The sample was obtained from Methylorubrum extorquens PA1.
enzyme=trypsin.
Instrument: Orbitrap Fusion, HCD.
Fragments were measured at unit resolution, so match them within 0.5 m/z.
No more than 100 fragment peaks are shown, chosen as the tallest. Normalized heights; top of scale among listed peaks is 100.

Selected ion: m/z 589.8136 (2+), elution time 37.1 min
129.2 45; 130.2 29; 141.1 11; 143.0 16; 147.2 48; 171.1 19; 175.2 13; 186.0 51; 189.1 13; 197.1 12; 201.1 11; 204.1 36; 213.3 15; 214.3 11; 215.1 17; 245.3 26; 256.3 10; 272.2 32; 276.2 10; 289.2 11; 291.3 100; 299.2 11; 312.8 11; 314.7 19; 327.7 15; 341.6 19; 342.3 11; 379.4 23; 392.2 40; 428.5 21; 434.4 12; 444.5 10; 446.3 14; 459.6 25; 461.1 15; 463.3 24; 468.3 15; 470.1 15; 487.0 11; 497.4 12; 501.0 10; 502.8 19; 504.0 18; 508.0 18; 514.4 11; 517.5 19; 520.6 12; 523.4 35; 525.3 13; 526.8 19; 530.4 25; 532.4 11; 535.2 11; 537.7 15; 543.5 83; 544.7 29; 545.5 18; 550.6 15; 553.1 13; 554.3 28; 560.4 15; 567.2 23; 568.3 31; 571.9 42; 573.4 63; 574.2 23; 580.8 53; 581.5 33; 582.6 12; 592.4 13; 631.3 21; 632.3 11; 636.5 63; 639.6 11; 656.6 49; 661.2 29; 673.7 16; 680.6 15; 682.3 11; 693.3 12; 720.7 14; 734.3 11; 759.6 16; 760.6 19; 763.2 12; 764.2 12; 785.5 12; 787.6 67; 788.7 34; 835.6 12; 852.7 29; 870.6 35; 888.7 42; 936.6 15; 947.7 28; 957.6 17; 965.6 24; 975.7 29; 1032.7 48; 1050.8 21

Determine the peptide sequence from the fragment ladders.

The precursor's neutral mass is 1177.613 Da, given m/z 589.8136 and charge 2+.

y series, reading in from the C-terminus, initial value water plus a proton (19.018):
y1 147.2: +128.2 = K/Q
y2 204.1: +56.9 = G
y3 291.3: +87.2 = S
y4 392.2: +100.9 = T
y5 523.4: +131.2 = M
y6 636.5: +113.1 = L/I
y8 852.7: +216.2 = possibly D + T, or E + S (order not shown)
y9 965.6: +112.9 = L/I
Delta mass, final y ion to intact peptide (MH+): 213.0 = possibly G + R, or N + V (order not shown)

b ladder from the N-terminus, baseline proton = 1.007:
b ion 428.5: +427.5 = an open gap
b ion 543.5: +115.0 = D
b ion 656.6: +113.1 = L/I
b ion 787.6: +131.0 = M
b ion 888.7: +101.1 = T
b ion 975.7: +87.0 = S
b ion 1032.7: +57.0 = G
Spacing between the final b ion and MH+ minus water: 127.9 = K/Q

Across the two ladders, b 428.5 to the complement of y 852.7: 101.6 = T

Reading, N- to C-terminus: [213.0 Da]LTDLMTSG(K/Q) (unresolved stretches are given as masses). Each L may be isoleucine.

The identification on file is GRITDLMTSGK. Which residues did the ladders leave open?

GR weighs 213.123, for the gap of 213.0.
The peptide's calculated mass is 1177.613 Da.

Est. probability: 0.99
Matched peaks: 129.2 y1-H2O | 147.2 y1 | 204.1 y2 | 291.3 y3 | 392.2 y4 | 428.5 b4 | 523.4 y5 | 543.5 b5 | 544.7 b5 isotope | 580.8 prec-H2O 2+ | 636.5 y6 | 656.6 b6 | 787.6 b7 | 788.7 b7 isotope | 852.7 y8 | 870.6 b8-H2O | 888.7 b8 | 957.6 b9-H2O | 965.6 y9 | 975.7 b9 | 1032.7 b10